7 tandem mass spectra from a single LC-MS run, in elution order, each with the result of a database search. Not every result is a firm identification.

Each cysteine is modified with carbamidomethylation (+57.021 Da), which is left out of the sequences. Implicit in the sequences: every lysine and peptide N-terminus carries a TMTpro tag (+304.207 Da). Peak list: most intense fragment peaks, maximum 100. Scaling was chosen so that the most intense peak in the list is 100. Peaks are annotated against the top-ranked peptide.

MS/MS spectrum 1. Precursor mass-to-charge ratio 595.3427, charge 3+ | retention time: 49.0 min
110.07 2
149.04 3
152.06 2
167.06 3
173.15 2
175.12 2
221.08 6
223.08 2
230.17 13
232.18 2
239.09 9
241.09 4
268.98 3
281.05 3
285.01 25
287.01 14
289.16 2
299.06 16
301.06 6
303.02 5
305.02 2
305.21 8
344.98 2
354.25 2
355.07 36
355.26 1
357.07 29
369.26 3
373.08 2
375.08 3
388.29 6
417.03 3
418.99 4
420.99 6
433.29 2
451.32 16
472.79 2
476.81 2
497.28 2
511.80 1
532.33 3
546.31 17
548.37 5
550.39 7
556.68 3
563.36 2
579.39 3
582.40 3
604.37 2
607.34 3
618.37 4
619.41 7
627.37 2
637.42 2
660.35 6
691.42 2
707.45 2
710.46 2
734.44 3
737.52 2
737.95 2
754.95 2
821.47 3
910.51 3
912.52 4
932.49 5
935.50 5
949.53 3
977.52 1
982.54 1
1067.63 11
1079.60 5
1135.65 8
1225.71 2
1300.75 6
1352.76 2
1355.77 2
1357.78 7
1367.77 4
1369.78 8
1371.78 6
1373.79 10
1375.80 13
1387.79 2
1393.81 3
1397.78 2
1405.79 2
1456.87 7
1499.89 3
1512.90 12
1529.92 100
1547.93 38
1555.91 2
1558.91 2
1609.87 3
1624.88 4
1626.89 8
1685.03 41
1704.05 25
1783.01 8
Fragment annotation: tag ion at 305.21 | b1++ at 369.26 | b2++ at 433.29 | y1 at 451.32 | b3++ at 476.81 | y2 at 550.39 | b6-H3PO4++ at 618.37 | y3-H3PO4 at 619.41 | y4-H3PO4 at 734.44 | b1 at 737.52 | y5-H3PO4 at 821.47 | y6-H3PO4 at 949.53 | b4 at 1067.63
Rank 1: KQSDS[Phospho]VK [90%]
Backbone bonds with an ion: 6 of 6; Measured neutral mass: 1783.006 Da

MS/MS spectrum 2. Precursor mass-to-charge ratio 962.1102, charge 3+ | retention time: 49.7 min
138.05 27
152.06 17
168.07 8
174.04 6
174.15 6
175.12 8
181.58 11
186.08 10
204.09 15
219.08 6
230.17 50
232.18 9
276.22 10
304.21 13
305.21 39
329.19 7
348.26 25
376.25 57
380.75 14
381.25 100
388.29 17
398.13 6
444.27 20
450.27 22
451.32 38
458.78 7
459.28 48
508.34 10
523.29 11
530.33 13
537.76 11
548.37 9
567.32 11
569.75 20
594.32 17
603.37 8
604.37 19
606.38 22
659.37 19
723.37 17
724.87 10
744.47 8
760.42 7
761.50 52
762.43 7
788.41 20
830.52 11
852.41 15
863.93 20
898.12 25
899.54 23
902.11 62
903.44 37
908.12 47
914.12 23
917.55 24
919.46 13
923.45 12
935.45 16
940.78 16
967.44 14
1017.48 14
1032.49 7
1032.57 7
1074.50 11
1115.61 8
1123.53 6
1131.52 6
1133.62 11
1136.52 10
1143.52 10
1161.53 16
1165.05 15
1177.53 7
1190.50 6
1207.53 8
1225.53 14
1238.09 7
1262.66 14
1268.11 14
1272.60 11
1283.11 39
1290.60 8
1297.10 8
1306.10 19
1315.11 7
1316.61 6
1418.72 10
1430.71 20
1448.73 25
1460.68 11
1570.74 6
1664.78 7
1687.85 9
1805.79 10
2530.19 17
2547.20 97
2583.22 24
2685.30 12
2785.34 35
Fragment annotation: y2++ at 304.21 | tag ion at 305.21 | a1 at 348.26 | b1 at 376.25 | y4++ at 381.25 | y1 at 451.32 | y6-H3PO4++ at 459.28 | b2 at 523.29 | b3-CH4SO at 530.33 | y8-H3PO4++ at 567.32 | b3 at 594.32 | b4-CH4SO at 659.37 | b4 at 723.37 | y11-H3PO4++ at 724.87 | y4-NH3 at 744.47 | y4 at 761.50 | b5-CH4SO at 788.41 | y5-H3PO4 at 830.52 | b5 at 852.41 | b6-CH4SO at 903.44 | y6-H3PO4 at 917.55 | precursor-CH4SO+++ at 940.78 | b6 at 967.44 | b7-CH4SO at 1017.48 | y17-H3PO4++ at 1032.49 | y7-H3PO4 at 1032.57 | b8-CH4SO at 1074.50 | y8-H3PO4 at 1133.62 | b9-CH4SO at 1161.53 | b9-H2O at 1207.53 | b9 at 1225.53 | y9-H3PO4 at 1262.66 | y11-H3PO4 at 1448.73 | b12-CH4SO at 1460.68 | b15-CH4SO at 1805.79
Rank 1: AM[Oxidation]AEEDNGSIGEETDSS[Phospho]PGRK [95%]
Backbone bonds with an ion: 10 of 20; Measured neutral mass: 2883.309 Da

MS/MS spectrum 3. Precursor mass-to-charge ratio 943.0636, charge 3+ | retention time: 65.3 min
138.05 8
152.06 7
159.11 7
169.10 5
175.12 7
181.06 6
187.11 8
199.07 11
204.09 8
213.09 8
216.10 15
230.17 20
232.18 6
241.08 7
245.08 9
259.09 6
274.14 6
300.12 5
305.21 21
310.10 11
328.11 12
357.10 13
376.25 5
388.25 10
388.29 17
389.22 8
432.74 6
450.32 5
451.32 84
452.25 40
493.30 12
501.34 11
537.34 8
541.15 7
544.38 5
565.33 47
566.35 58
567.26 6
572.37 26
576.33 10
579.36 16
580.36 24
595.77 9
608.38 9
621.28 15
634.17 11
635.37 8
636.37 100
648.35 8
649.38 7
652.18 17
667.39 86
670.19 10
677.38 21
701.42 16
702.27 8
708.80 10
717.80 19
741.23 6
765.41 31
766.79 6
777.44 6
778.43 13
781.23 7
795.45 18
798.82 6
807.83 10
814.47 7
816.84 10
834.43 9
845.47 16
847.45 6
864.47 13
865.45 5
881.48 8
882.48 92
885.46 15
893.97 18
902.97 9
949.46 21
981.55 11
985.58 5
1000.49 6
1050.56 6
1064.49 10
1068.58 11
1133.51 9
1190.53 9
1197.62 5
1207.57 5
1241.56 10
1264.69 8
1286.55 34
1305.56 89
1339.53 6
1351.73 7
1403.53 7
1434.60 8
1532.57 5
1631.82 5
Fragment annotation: internal SV-CO at 159.11 | internal SV-H2O at 169.10 | internal SV at 187.11 | internal SQ at 216.10 | internal EE-H2O at 241.08 | internal DE at 245.08 | internal EE at 259.09 | internal SVS at 274.14 | tag ion at 305.21 | y4-H2O++ at 389.22 | y5-H2O++ at 432.74 | y1 at 451.32 | b1 at 452.25 | b2-CH4SO at 501.34 | a2 at 537.34 | b2 at 565.33 | y2 at 566.35 | b3-CH4SO at 572.37 | a3 at 608.38 | b3 at 636.37 | y3-H2O at 649.38 | y3 at 667.39 | b4-CH4SO at 701.42 | b4 at 765.41 | y4-H2O at 777.44 | y4-NH3 at 778.43 | y4 at 795.45 | b5-H3PO4 at 834.43 | y5-H2O at 864.47 | y5-NH3 at 865.45 | y5 at 882.48 | b6-H3PO4 at 949.46 | y6 at 981.55 | b7-H3PO4 at 1064.49 | y7 at 1068.58 | y8 at 1197.62 | b10-H3PO4 at 1403.53 | b11-H3PO4 at 1532.57
Rank 1: M[Oxidation]LAES[Phospho]DDS[Phospho]GDEESVSQTDK [99%]
Backbone bonds with an ion: 12 of 18; Measured neutral mass: 2826.169 Da

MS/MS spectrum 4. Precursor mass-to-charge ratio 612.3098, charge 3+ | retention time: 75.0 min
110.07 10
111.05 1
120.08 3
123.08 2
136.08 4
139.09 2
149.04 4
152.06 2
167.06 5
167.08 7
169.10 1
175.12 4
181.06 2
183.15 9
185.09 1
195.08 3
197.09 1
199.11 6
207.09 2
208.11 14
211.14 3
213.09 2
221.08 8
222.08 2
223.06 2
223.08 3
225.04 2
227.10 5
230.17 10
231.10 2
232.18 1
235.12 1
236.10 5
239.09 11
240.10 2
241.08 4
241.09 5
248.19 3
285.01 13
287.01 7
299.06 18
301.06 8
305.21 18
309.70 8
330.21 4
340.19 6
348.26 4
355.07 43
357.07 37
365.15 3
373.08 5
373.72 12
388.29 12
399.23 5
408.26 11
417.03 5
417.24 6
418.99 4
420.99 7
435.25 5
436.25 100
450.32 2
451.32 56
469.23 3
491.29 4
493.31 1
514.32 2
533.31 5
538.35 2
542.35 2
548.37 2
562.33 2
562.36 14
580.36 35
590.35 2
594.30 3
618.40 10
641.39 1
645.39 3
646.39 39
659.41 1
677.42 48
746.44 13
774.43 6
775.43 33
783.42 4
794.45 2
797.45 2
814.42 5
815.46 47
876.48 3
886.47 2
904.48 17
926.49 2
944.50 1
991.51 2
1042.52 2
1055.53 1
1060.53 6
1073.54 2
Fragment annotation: internal PI-CO at 183.15 | internal PE-CO at 199.11 | internal PI at 211.14 | internal PE at 227.10 | tag ion at 305.21 | y3-H2O++ at 330.21 | internal PIE at 340.19 | y4-H3PO4++ at 373.72 | a1 at 408.26 | y5-H3PO4++ at 417.24 | b1 at 436.25 | y1 at 451.32 | internal PIEE at 469.23 | b2 at 533.31 | y2-H2O at 562.36 | y2 at 580.36 | a3 at 618.40 | b3 at 646.39 | y3-H2O at 659.41 | y3 at 677.42 | y4-H3PO4 at 746.44 | b4 at 775.43 | a5 at 876.48 | b5-H2O at 886.47 | b5 at 904.48 | b6 at 991.51 | b7-H3PO4 at 1060.53
Rank 1: MPIEESS[Phospho]PEK [99%]
Backbone bonds with an ion: 9 of 9; Measured neutral mass: 1833.908 Da

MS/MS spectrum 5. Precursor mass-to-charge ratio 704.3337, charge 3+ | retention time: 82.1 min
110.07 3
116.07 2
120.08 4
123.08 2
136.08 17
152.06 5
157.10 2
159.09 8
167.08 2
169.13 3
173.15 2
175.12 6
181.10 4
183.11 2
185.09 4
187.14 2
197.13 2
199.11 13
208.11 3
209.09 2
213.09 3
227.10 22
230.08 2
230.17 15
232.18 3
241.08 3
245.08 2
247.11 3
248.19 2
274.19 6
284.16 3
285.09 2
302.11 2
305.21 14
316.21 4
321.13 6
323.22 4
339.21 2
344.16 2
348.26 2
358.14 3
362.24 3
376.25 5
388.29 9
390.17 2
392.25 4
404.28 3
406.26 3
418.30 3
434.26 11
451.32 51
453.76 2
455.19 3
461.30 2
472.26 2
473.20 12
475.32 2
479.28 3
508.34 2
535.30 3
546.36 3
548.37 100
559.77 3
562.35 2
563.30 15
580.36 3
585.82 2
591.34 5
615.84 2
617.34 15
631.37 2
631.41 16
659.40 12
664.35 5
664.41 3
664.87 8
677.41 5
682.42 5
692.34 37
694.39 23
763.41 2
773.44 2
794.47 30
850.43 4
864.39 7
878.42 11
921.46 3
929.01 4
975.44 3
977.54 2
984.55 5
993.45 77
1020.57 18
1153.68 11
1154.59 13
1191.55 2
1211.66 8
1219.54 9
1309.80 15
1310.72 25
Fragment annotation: Y immonium at 136.08 | W immonium at 159.09 | internal DP-CO at 185.09 | internal PE-CO at 199.11 | internal PE-H2O at 209.09 | internal DP at 213.09 | internal PE at 227.10 | internal WD at 302.11 | tag ion at 305.21 | y3-H3PO4++ at 316.21 | internal PEY at 390.17 | a1 at 406.26 | b1 at 434.26 | y1 at 451.32 | a2 at 535.30 | y2 at 548.37 | y6++ at 559.77 | b2 at 563.30 | y3-H3PO4 at 631.41 | a3 at 664.35 | b3 at 692.34 | y4-H3PO4 at 794.47 | a4 at 850.43 | b4 at 878.42 | b5-H2O at 975.44 | b5 at 993.45 | y6-H3PO4 at 1020.57 | a7 at 1191.55 | b7 at 1219.54
Rank 1: EEEWDPEYT[Phospho]PK [99%]
Backbone bonds with an ion: 8 of 10; Measured neutral mass: 2109.979 Da

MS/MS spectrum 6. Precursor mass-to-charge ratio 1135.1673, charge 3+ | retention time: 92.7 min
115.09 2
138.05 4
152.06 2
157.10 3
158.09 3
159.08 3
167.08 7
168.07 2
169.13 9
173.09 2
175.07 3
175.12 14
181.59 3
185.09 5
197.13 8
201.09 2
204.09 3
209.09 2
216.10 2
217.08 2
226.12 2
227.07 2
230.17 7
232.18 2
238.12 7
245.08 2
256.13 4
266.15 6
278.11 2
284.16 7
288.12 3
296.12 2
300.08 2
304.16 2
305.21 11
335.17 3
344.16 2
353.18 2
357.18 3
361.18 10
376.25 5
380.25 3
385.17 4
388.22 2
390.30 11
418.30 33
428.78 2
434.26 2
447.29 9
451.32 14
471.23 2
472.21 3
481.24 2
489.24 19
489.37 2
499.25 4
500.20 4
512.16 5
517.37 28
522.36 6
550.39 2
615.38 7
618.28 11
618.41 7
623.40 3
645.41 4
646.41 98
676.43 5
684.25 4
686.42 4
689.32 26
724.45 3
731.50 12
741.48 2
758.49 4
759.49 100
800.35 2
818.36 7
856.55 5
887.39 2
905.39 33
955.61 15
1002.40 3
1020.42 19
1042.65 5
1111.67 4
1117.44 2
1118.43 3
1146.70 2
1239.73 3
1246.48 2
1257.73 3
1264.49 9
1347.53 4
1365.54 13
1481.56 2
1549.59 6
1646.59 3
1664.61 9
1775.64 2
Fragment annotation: internal PS-CO at 157.10 | y1-NH3 at 158.09 | internal SA at 159.08 | internal PS-H2O at 167.08 | internal PV-CO at 169.13 | internal AE-CO at 173.09 | internal SS at 175.07 | y1 at 175.12 | internal PS at 185.09 | internal PV at 197.13 | internal AE at 201.09 | internal SQ at 216.10 | internal DT at 217.08 | internal QP at 226.12 | internal ED-H2O at 227.07 | internal PSA-H2O at 238.12 | internal ED at 245.08 | internal PSA at 256.13 | internal PVS-H2O at 266.15 | internal PVS at 284.16 | internal SAE at 288.12 | y2 at 304.16 | tag ion at 305.21 | y3-NH3 at 344.16 | y3 at 361.18 | internal PSAE at 385.17 | a1 at 390.30 | b1 at 418.30 | y4-H2O at 471.23 | y4-NH3 at 472.21 | y4 at 489.24 | a2 at 489.37 | internal PVSSQ at 499.25 | internal PSAED at 500.20 | b2 at 517.37 | y5 at 618.28 | a3 at 618.41 | b3 at 646.41 | y6 at 689.32 | a4 at 731.50 | b4-H2O at 741.48 | b4 at 759.49 | y7-H2O at 800.35 | y7 at 818.36 | b5 at 856.55 | y8-H2O at 887.39 | y8 at 905.39 | b6 at 955.61 | y9-H2O at 1002.40 | y9 at 1020.42 | b7 at 1042.65 | b8-H2O at 1111.67 | y10-H2O at 1117.44 | y10-NH3 at 1118.43 | b9-H2O at 1239.73 | y11-H2O at 1246.48 | b9 at 1257.73 | y11 at 1264.49 | y12-H2O at 1347.53 | y12 at 1365.54 | y14-H3PO4 at 1549.59 | y15-H3PO4 at 1664.61
Rank 1: LVELPVSSQPSAEDS[Phospho]DTEDDSEAEQGER [90%]
Backbone bonds with an ion: 19 of 27; Measured neutral mass: 3402.480 Da

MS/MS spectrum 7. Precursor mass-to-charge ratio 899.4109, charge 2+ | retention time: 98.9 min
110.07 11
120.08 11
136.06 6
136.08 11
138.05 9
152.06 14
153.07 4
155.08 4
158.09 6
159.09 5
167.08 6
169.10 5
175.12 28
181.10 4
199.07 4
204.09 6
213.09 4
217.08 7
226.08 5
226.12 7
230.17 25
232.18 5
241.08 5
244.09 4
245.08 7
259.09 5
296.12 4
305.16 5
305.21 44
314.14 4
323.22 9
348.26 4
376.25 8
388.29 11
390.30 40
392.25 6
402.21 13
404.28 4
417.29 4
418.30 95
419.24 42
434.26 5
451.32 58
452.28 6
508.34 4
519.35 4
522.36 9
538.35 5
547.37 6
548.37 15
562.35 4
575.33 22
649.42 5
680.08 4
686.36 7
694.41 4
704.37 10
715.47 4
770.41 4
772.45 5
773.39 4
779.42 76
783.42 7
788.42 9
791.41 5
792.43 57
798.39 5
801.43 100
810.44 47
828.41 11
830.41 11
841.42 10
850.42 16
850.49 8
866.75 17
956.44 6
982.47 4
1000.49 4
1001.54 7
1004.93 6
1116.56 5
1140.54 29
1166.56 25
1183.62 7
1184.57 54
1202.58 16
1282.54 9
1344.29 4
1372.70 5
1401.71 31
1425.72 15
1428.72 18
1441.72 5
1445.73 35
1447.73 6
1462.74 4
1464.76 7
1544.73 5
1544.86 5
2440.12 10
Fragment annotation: F immonium at 120.08 | y1-NH3 at 158.09 | y1 at 175.12 | y2-NH3 at 305.16 | tag ion at 305.21 | a1 at 390.30 | y3-NH3 at 402.21 | b1 at 418.30 | y3 at 419.24 | y5 at 575.33 | y6-H2O at 686.36 | y6 at 704.37 | b5-H3PO4 at 772.45 | y7-H3PO4 at 773.39 | y8-H3PO4 at 830.41 | precursor-H3PO4++ at 850.42 | y12-H3PO4 at 1282.54
Rank 1: LPSTS[Phospho]GS[Phospho]EGVPFR [35%]; or LPS[Phospho]TSGS[Phospho]EGVPFR [35%]; or LPST[Phospho]SGS[Phospho]EGVPFR [20%]; or LPS[Phospho]TS[Phospho]GSEGVPFR [5%]
Measured neutral mass: 1796.807 Da

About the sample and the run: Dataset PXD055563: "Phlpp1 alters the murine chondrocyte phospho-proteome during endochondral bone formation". The sample comes from Mus musculus. Sample details: material: chondrocytes; extract: phosphopeptide enriched (Fe-NTA); fraction: 05. Proteins were proteolysed with trypsin. Recorded on Orbitrap Fusion Lumos.